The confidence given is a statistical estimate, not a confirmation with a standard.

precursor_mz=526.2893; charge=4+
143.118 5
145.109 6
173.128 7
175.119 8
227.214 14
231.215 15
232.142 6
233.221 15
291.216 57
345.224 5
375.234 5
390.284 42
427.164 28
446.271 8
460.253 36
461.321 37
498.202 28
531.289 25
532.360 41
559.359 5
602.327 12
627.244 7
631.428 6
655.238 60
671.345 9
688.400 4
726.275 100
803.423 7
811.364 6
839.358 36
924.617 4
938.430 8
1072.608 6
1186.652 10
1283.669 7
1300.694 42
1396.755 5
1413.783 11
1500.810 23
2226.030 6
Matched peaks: {"145.109": "tag ion", "175.119": "y1", "232.142": "b1", "345.224": "b2", "375.234": "y3", "446.271": "y4", "460.253": "b3", "531.289": "b4", "559.359": "y5", "602.327": "b5", "671.345": "b6-H2O", "688.400": "y6", "803.423": "y7", "1072.608": "y9", "1186.652": "y10", "1283.669": "y11-NH3", "1300.694": "y11", "1413.783": "y12", "1500.810": "y13"}
Proposed peptide: (itraq4)-SIDAASLNNLRDELASIR
Estimated probability: 0.99
Modified residues: an iTRAQ 4-plex tag on the N-terminus; Theoretical neutral mass: 2101.1249 Da; Mass error: +1.5 ppm; Intensity explained: 31%; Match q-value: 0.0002; Neutral mass: 2101.128 Da; Stretches of unproven order: L10-R11, S16-I17

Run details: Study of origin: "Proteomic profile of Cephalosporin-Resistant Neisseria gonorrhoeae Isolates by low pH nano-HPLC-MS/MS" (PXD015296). The specimen is from Neisseria gonorrhoeae. Sample details: material: cells; medium: GC agar; time: 20 h growth; extract: whole-cell lysate, tryptic peptides; itraq channels: reference strain ATCC 49226 (114) and three cephalosporin-resistant clinical isolates (115, 116, 117). The digestion used trypsin. The instrument was Q Exactive.